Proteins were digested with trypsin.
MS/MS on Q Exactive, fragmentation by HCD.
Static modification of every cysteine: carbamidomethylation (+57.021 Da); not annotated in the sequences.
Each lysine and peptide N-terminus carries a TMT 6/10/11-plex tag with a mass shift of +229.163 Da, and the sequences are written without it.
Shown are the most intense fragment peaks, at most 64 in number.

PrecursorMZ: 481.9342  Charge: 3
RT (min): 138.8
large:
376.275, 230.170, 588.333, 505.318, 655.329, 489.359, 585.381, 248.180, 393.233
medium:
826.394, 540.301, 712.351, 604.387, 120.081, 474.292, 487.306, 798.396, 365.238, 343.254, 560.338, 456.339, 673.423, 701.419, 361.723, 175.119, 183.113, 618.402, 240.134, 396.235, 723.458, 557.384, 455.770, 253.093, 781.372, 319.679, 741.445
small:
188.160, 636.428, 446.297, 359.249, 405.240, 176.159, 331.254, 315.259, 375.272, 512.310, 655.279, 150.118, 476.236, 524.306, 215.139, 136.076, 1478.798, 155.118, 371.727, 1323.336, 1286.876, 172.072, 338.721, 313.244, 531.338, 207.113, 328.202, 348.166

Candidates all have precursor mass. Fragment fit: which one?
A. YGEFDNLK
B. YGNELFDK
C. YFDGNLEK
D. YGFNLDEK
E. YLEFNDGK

(C)

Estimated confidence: very high, 99%
Peak labels: 120.08: immonium F, 136.08: immonium Y, 172.07: internal GN, 230.17: whole tag, 359.25: y1-NH3, 365.24: a1, 376.28: y1, 393.23: b1, 487.31: y2-H2O, 505.32: y2, 512.31: a2, 540.30: b2, 618.40: y3, 655.33: b3, 712.35: b4, 798.40: a5, 826.39: b5